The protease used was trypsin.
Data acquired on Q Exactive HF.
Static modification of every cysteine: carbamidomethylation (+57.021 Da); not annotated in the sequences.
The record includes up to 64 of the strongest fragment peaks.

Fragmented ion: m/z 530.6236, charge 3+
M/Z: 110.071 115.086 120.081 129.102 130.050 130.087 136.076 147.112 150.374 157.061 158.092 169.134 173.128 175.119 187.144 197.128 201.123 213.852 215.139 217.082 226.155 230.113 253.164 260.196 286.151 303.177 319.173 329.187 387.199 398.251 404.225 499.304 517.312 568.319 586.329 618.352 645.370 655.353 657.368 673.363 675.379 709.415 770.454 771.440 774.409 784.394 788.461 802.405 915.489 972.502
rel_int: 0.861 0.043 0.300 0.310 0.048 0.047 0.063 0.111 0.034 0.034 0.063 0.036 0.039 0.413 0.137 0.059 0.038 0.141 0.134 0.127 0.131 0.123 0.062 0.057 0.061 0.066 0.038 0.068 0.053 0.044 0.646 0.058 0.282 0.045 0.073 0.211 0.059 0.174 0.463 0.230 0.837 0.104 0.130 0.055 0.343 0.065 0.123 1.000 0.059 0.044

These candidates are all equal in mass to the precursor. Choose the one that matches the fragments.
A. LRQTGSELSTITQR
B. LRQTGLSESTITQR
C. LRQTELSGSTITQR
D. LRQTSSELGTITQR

D, which is LRQTSSELGTITQR.

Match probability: 0.99
Fragment matches: {"b7": 802.405, "y6": 675.379, "y3": 404.225, "y6-H2O": 657.368, "y1": 175.119, "a7": 774.409, "y4": 517.312, "b6": 673.363, "y5": 618.352, "b6-H2O": 655.353, "int. TI-CO": 187.144, "int. TI": 215.139, "y7-H2O": 770.454, "int. SE": 217.082, "y7": 788.461, "int. QT": 230.113, "b5": 586.329, "y6-H2O 2+": 329.187, "y2": 303.177, "b7-H2O": 784.394, "y1-NH3": 158.092, "b2-NH3": 253.164, "y2-NH3": 286.151, "b8": 915.489, "int. TI-H2O": 197.128, "a6": 645.370, "b4": 499.304, "y7-NH3": 771.440, "y3-NH3": 387.199, "b5-H2O": 568.319, "b9": 972.502, "b3": 398.251}